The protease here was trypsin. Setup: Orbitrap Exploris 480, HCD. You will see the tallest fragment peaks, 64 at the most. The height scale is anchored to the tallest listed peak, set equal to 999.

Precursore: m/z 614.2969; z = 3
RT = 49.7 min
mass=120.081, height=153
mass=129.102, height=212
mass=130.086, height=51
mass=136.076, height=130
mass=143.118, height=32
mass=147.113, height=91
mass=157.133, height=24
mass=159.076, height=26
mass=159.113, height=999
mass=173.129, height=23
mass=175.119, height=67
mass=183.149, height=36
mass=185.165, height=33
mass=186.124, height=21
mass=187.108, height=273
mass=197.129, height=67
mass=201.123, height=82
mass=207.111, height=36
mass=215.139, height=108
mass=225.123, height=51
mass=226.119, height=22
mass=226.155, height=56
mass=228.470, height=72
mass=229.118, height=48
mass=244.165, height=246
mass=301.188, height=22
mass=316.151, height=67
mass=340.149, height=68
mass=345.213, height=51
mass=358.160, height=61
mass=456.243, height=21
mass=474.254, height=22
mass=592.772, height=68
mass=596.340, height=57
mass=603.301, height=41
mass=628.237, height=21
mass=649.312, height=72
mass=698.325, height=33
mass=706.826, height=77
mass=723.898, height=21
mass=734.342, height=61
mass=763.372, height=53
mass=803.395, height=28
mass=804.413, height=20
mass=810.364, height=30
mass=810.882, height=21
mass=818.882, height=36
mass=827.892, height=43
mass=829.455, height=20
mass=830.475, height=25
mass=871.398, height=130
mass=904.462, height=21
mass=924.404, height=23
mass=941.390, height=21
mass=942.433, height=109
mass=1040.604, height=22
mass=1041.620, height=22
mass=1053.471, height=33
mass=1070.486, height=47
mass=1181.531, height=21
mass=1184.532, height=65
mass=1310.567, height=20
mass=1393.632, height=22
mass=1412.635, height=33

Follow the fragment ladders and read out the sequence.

Precursor record: m/z 614.2969 | charge 3+ | neutral mass 1839.869 Da.

With water plus a proton (19.018) as the starting point, the y ladder from the C-terminus reads:
y1 147.113: +128.095 = K
y2 244.165: +97.052 = P
y3 345.213: +101.048 = T
y4 474.254: +129.041 = E
y5 603.301: +129.047 = E
y6 734.342: +131.041 = M
y7 871.398: +137.056 = H
y8 942.433: +71.035 = A
y9 1070.486: +128.053 = Q
y10 1184.532: +114.046 = N
y12 1412.635: +228.103 = possibly D + L/I, or E + V, or M + P, or N + N (order not shown)
Remainder from the last y ion to MH+: 428.24 = a gap (residues unknown)

The b ladder begins at 1.007 (a proton) and is read from the N-terminus:
b2 187.108: +186.101 = possibly S + V (order not shown)
b3 316.151: +129.043 = E

The complement of y 1412.635 lies 113.10 from b 316.151: L/I

These singly charged ions give only part of the sequence: <186.101>EL<228.103>NQAHMEETPK. L stands for leucine or isoleucine, which have the same mass.

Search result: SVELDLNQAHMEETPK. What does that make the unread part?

SV accounts for the 186.101 gap (calc. 186.100).
DL accounts for the 228.103 gap (calc. 228.111).
The peptide's calculated mass is 1839.867 Da.

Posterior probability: 0.99
Peak labels: y1-H2O 129.10; y1-NH3 130.09; y1 147.11; a2 159.11; b2 187.11; y2-H2O 226.16; y4-NH3^2 229.12; y2 244.17; b3 316.15; internal ELD-H2O 340.15; y3 345.21; internal ELD 358.16; y4-H2O 456.24; y4 474.25; y10^2 592.77; y5 603.30; y11^2 649.31; y12^2 706.83; y6 734.34; y13^2 763.37; y14-H2O^2 818.88; y14^2 827.89; y7 871.40; y8 942.43; y9-NH3 1053.47; y9 1070.49; y10 1184.53; y12 1412.64